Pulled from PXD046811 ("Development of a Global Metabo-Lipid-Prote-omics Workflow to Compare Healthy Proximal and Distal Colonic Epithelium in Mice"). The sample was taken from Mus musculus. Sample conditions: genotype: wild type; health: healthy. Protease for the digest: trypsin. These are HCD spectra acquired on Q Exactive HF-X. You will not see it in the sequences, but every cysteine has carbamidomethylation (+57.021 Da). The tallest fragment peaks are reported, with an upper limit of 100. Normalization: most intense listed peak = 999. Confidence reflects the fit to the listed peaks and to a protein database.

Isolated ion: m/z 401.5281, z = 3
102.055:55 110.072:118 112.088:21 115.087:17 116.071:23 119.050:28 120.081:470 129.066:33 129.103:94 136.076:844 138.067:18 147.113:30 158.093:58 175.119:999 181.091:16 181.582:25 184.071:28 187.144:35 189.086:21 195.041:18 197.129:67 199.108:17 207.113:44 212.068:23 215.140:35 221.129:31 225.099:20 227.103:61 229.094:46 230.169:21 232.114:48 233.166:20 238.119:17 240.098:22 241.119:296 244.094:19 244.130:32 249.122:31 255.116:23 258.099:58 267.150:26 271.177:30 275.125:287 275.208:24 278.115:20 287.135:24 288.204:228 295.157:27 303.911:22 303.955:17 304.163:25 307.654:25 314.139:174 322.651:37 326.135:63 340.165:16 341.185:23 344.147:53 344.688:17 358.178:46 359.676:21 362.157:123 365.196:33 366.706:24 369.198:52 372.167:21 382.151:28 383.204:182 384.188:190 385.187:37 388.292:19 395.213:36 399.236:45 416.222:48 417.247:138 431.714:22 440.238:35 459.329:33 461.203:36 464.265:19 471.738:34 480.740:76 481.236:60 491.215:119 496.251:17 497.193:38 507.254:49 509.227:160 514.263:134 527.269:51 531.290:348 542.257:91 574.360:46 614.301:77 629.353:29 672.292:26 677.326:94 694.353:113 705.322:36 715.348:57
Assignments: immonium E 102.055; immonium H 110.072; immonium R-NH3 112.088; immonium F 120.081; immonium Y 136.076; b2++ 138.067; y1-NH3 158.093; y1 175.119; b3++ 181.582; int HS 225.099; int NE 244.094; b4++ 255.116; y2-NH3 271.177; b2 275.125; int YN 278.115; y2 288.204; b3-H2O 344.147; b3 362.157; int HSF 372.167; y3-H2O 399.236; y3 417.247; b4-H2O 491.215; b4 509.227; y4-NH3 514.263; y4 531.290; b5 672.292; y5-NH3 677.326; y5 694.353
Sequence: HHSFYNELR 99%
Chemical formula: C54H75N17O15
Mass error: -0.3 ppm
Explained intensity: 59%
Cleavages seen: 7 of 8
Observed mass: 1201.562 Da
Order taken from the database: none